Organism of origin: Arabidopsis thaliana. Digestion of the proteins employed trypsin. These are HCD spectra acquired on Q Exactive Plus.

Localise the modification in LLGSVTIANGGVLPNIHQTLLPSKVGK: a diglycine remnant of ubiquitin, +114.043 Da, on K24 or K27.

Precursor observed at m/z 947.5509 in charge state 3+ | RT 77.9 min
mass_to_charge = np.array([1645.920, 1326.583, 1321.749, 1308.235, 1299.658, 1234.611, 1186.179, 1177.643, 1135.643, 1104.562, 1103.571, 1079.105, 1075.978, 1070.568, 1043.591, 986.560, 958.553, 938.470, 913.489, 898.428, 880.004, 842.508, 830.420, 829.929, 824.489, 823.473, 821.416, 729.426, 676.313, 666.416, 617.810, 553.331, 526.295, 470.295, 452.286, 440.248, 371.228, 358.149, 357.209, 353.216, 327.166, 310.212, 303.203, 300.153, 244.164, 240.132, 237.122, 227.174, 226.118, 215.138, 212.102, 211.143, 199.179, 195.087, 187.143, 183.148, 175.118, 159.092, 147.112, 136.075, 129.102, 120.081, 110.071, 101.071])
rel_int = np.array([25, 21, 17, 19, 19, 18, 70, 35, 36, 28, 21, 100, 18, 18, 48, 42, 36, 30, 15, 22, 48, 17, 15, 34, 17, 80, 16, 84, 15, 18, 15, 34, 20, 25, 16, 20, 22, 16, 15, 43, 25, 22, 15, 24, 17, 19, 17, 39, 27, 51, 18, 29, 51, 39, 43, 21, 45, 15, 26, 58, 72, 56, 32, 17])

Assigned site K24: LLGSVTIANGGVLPNIHQTLLPSK[GG]VGK. Take y(1) at 147.112 and y(3) at 303.203: this evidence fits K24 and not K27.

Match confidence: confident, 99%
Marked peaks: [(147.112, "y(1)"), (303.203, "y(3)"), (729.426, "y(6)"), (842.508, "y(7)"), (1321.749, "y(11)"), (1645.920, "y(14)"), (823.473, "y(14)++"), (880.004, "y(15)++"), (986.560, "y(18)++"), (1043.591, "y(19)++"), (1079.105, "y(20)++"), (1135.643, "y(21)++"), (1186.179, "y(22)++"), (227.174, "b(2)"), (371.228, "b(4)"), (470.295, "b(5)"), (129.102, "y(1)-H2O"), (824.489, "y(7)-H2O"), (1177.643, "y(22)-NH3++"), (353.216, "b(4)-H2O"), (452.286, "b(5)-H2O"), (553.331, "b(6)-H2O"), (666.416, "b(7)-H2O"), (199.179, "a(2)"), (183.148, "LP-CO internal"), (187.143, "TI-CO internal"), (211.143, "LP internal"), (212.102, "PN internal"), (215.138, "TI internal"), (310.212, "VLP internal"), (357.209, "LGSV internal"), (526.295, "PSK[GG]V internal"), (101.071, "Q immonium"), (110.071, "H immonium")]